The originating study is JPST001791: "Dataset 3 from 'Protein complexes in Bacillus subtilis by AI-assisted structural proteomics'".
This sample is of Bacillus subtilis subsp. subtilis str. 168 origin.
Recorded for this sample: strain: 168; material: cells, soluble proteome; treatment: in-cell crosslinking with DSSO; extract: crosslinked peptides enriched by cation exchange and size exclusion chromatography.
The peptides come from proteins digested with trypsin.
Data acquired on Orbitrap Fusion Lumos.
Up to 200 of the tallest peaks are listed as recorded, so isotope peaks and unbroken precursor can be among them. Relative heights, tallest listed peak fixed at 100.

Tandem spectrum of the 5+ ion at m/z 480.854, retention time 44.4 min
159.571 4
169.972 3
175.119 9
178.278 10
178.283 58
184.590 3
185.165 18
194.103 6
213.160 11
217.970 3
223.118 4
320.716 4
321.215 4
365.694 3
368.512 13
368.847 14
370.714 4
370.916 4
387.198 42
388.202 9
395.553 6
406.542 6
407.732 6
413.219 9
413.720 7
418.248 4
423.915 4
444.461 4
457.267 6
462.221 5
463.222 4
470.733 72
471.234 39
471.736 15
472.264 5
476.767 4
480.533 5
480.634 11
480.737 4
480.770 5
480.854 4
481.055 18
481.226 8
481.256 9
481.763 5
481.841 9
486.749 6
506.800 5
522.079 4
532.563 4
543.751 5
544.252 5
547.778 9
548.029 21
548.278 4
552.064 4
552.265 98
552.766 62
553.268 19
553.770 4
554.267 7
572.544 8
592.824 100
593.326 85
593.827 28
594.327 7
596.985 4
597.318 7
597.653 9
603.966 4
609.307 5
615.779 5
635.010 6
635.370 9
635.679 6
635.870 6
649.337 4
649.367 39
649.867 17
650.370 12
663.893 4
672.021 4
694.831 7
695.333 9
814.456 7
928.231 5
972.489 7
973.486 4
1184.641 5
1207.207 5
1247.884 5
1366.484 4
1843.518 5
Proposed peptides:
#1 LVVDHLHVVGDIYDRGPQPDR (0.99)
Mods: none | Formula: C106H166N32O32 | Calculated monoisotopic mass: 2399.2346 Da | Matched intensity: 70% | Observed mass: 2399.234 Da | Stretches of unproven order: L1-V2, V3-H7, G10-D11, R15-G16, P17-Q18, P19-D20
Peak identities:
- 175.119: y1
- 185.165: a2
- 194.103: y3++
- 213.160: b2
- 368.512: y9+++
- 368.847: y9+++ isotope
- 387.198: y3
- 388.202: y3 isotope
- 395.553: b11+++
- 407.732: b7++
- 413.219: y7++
- 413.720: y7++ isotope
- 457.267: b8++
- 462.221: y8-NH3++
- 470.733: y8++
- 471.234: y8++ isotope
- 471.736: y8++ 2nd isotope
- 480.854: prec^5
- 506.800: b9++
- 543.751: y9-NH3++
- 544.252: y9-NH3++ isotope
- 552.265: y9++
- 552.766: y9++ isotope
- 553.268: y9++ 2nd isotope
- 553.770: y9++ 3rd isotope
- 592.824: b11++
- 593.326: b11++ isotope
- 593.827: b11++ 2nd isotope
- 594.327: b11++ 3rd isotope
- 596.985: b16+++
- 597.318: b16+++ isotope
- 597.653: b16+++ 2nd isotope
- 649.367: b12++
- 649.867: b12++ isotope
- 650.370: b12++ 2nd isotope
- 672.021: b18+++
- 694.831: y12++
- 695.333: y12++ isotope
- 814.456: b7
- 1184.641: b11